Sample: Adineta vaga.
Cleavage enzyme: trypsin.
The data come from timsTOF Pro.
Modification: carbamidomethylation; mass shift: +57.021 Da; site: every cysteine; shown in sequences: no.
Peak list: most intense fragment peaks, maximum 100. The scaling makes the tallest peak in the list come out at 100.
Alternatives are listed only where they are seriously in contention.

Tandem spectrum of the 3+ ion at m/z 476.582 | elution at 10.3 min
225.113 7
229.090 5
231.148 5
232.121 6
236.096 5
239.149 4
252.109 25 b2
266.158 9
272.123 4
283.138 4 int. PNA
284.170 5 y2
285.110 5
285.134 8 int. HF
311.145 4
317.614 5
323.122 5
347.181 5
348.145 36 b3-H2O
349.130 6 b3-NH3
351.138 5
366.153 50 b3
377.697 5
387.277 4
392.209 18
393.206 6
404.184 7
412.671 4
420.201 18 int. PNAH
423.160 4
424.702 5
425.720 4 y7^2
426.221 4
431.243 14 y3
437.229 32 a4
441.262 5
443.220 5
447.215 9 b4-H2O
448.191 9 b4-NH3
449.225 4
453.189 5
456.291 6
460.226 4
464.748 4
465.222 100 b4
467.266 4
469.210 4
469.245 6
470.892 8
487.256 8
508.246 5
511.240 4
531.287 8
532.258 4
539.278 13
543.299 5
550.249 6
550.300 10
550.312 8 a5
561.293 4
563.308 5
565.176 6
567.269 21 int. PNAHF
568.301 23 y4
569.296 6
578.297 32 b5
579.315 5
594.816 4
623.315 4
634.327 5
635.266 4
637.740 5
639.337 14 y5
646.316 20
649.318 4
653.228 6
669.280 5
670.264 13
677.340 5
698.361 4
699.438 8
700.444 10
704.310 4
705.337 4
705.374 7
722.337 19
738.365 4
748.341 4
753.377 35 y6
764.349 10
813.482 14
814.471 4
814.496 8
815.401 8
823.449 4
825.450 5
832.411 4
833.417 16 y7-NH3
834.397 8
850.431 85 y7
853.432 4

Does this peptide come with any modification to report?
No, there is none to report.

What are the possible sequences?
HNNVIPNAHFHK (99%)

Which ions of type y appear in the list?
y2, y3, y4, y5, y6 and y7.